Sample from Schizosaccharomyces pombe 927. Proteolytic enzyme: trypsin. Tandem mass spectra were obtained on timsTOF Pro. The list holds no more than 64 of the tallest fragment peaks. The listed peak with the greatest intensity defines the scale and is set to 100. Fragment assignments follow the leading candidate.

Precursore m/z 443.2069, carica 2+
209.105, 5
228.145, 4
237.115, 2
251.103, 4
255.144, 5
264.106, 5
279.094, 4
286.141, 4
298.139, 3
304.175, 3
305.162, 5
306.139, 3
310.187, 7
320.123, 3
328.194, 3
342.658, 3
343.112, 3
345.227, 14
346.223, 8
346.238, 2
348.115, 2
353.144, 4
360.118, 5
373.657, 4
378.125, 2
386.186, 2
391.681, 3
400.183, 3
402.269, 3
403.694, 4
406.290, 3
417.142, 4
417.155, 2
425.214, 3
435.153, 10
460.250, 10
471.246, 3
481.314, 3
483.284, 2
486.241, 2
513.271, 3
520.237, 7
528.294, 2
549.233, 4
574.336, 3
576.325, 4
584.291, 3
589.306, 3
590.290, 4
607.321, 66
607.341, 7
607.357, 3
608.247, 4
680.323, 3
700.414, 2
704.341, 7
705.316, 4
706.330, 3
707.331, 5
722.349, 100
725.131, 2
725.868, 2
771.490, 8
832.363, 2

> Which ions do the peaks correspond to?
345.23 y3 +GLR | 460.25 y4 +D | 607.32 y5 +F | 722.35 y6 +D | 279.09 b2 +YD | 328.19 y3-NH3 | 589.31 y5-H2O | 590.29 y5-NH3 | 704.34 y6-H2O | 705.32 y6-NH3 | 251.10 a2 | 286.14 internal DGL | 320.12 internal FDG | 435.15 internal DFDG

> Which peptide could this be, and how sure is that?
YDFDGLR
Conf.: 99%

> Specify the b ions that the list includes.
b2.

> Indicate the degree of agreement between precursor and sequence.
The calculated m/z equals 443.2087; accordingly, the error equals -4.0 ppm.

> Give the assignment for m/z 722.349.
m/z 722.349 represents y6, namely the last 6 residues (DFDGLR), charge 1+.

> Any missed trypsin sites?
No missed cleavages.